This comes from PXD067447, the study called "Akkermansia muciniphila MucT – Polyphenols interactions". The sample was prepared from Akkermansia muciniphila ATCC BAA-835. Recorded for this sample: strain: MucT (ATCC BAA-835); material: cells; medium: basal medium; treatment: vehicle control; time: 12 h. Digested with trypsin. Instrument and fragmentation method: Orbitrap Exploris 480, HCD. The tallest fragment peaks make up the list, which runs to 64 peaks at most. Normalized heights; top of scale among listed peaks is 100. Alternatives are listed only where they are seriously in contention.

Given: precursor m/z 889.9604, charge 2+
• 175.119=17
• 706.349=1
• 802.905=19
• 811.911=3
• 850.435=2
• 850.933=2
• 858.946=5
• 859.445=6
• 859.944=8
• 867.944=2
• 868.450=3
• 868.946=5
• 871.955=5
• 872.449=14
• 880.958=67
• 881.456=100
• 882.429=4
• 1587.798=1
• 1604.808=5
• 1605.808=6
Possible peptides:
1. YRLGSEQSIPTRTDR (about even)
Observed mass: 1777.906 Da
Annotation: 881.46 parent-NH3(2+), 880.96 parent-H2O(2+), 802.91 b(14)(2+), 175.12 y(1), 1605.81 b(14) iso1, 1604.81 b(14), 706.35 b(6), 1587.80 b(14)-NH3